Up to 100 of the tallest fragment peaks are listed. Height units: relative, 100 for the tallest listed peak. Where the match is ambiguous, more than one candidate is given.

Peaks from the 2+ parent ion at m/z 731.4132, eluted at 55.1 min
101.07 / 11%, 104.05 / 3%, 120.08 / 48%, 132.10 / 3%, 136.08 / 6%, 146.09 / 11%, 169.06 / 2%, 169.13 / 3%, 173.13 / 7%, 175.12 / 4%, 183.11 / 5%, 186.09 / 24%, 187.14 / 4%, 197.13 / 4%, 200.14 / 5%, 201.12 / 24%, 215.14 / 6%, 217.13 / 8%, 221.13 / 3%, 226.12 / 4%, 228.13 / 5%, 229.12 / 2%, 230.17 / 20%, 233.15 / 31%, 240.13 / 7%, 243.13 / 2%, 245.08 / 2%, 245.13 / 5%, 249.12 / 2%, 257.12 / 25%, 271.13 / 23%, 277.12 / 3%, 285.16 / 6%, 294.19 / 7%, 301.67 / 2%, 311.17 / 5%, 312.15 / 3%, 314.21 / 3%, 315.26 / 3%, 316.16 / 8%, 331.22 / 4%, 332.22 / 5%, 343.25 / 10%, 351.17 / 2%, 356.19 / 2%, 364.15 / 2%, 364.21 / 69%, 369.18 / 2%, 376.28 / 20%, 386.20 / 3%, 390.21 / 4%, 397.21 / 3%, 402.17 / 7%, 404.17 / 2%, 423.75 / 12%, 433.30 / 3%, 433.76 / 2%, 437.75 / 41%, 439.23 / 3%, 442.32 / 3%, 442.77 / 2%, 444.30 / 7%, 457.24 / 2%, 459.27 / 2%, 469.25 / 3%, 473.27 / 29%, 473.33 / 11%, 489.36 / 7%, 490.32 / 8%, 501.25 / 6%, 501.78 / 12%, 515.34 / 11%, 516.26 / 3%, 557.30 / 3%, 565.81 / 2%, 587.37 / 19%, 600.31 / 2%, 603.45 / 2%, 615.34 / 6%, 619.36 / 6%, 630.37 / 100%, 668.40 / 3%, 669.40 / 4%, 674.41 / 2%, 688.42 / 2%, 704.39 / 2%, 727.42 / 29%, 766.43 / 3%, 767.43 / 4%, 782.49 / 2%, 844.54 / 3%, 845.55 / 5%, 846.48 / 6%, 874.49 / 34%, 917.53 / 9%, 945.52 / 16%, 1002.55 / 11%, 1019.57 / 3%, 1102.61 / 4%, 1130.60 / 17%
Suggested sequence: (+229.16)-TLADPFAGQVTL
Match confidence: 0.99
Other contenders: none close
Mods: a TMT 6/10/11-plex tag on the N-terminus
Elemental formula: C64[13C]4H109N14[15N]O20
Protein match: Elongation factor G (fusA, A0A6P1ZPD8)
Residues: 306-317
Neutral mass: 1460.812 Da
Residues whose order the peaks leave open: none
Peak assignments:
- b4, 630.37
- imm F, 120.08
- b6, 874.49
- y2, 233.15
- b5, 727.42
- int AGQ, 257.12
- intact tag, 230.17
- b9, 1130.60
- b7, 945.52
- b3, 515.34
- b8, 1002.55
- imm Q, 101.07
- a7, 917.53
- int PFA, 316.16
- b2, 444.30
- int PFAGQ, 501.25
- int GQV, 285.16
- y2-H2O, 215.14
- y3, 332.22
- a9, 1102.61
- b1, 331.22
- y1, 132.10
- y3-H2O, 314.21
- int GQVT, 386.20
- int LADP, 397.21
- int AGQV, 356.19
- int PFAGQV, 600.31

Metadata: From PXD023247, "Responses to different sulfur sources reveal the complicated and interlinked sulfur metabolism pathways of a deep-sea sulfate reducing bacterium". The sample was prepared from Oceanidesulfovibrio marinus. Sample conditions: run type: fraction series; strain: CS1; material: cells. Protease for the digest: trypsin. The instrument in this experiment was Q Exactive Plus; ions were fragmented by HCD.